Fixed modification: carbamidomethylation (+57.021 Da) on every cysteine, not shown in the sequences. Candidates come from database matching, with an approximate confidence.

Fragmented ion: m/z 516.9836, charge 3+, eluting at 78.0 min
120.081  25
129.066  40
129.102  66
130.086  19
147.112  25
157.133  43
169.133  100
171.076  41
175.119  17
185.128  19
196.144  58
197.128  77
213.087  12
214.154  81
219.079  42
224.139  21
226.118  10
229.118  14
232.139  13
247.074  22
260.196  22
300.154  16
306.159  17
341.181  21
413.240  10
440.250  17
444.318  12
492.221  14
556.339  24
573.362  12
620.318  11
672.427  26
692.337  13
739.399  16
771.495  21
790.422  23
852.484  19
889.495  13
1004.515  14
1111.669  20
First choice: QIPVPDKVVEAILK, probability 99%
Mods: none; Calculated monoisotopic mass: 1547.9287 Da; Intensity explained: 38%; Bonds covered: 7 of 13; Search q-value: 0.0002; Residues the ladder does not order: Q1-V4, P5-K7, A11-I12
Peak identities: 214.154 a2, 129.102 y1-H2O, 672.427 y6, 147.112 y1, 556.339 y10²⁺, 260.196 y2, 224.139 b2-H2O, 341.181 int PDK, 771.495 y7, 1111.669 y10, 130.086 y1-NH3, 440.250 int VPDK, 300.154 int VEA, 573.362 y5, 444.318 y4, 413.240 int VEAI
Probably co-isolated: DMAIIDVGLKMEGR, 3+, precursor 516.60. Ions: 175.119 y1, 232.139 y2, 247.074 b2, 492.221 y4, 620.318 y5, 790.422 y7, 889.495 y8, 1004.515 y9

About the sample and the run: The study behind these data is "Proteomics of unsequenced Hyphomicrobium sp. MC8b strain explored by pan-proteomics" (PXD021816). organism=Hyphomicrobium sp. MC8b. The proteins were cleaved with trypsin. Note that the instrument was Q Exactive HF.